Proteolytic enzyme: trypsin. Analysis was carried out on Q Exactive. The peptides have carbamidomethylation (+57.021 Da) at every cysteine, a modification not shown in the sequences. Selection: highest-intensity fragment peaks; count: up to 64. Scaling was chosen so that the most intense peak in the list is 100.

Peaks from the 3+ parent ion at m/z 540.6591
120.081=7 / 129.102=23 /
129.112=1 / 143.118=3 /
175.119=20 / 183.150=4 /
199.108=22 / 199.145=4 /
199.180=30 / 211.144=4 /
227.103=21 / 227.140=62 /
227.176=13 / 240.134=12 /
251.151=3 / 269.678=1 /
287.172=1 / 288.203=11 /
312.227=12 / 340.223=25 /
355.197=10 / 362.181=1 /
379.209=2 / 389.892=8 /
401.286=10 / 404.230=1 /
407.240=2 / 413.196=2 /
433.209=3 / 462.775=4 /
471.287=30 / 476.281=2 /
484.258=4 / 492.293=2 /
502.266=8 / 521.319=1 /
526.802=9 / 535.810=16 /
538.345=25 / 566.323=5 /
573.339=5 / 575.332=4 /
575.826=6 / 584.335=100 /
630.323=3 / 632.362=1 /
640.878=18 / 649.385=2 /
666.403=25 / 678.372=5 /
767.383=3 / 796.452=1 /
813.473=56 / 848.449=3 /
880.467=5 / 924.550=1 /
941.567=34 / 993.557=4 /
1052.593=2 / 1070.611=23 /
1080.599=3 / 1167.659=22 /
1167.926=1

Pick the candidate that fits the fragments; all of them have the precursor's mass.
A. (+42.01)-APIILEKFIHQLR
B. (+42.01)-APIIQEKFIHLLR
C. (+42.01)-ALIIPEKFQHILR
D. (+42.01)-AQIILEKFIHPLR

It's C: (+42.01)-ALIIPEKFQHILR.

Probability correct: 0.99
Fragment annotation:
- 584.335: y9 2+
- 227.140: b2
- 813.473: y6
- 941.567: y7
- 471.287: y7 2+
- 199.180: internal-LI-CO
- 666.403: y5
- 538.345: y4
- 340.223: b3
- 1070.611: y8
- 199.108: internal-PE-CO
- 1167.659: y9
- 227.103: internal-PE
- 175.119: y1
- 640.878: y10 2+
- 535.810: y8 2+
- 227.176: internal-LI
- 312.227: a3
- 288.203: y2
- 355.197: internal-PEK
- 401.286: y3
- 526.802: y8-H2O 2+
- 502.266: internal-PEKF
- 120.081: Imm-F
- 575.826: y9-NH3 2+
- 183.150: internal-IP-CO
- 199.145: a2
- 462.775: y7-NH3 2+
- 211.144: internal-IP
- 575.332: y9-H2O 2+
- 251.151: internal-HI
- 630.323: internal-PEKFQ
- 767.383: internal-PEKFQH
- 1052.593: y8-H2O
- 407.240: y6 2+
- 413.196: internal-FQH
- 379.209: internal-QHI
- 492.293: internal-QHIL
- 269.678: y4 2+
- 632.362: y10-NH3 2+
- 521.319: y4-NH3
- 796.452: y6-NH3
- 404.230: internal-KFQ
- 129.112: Imm-R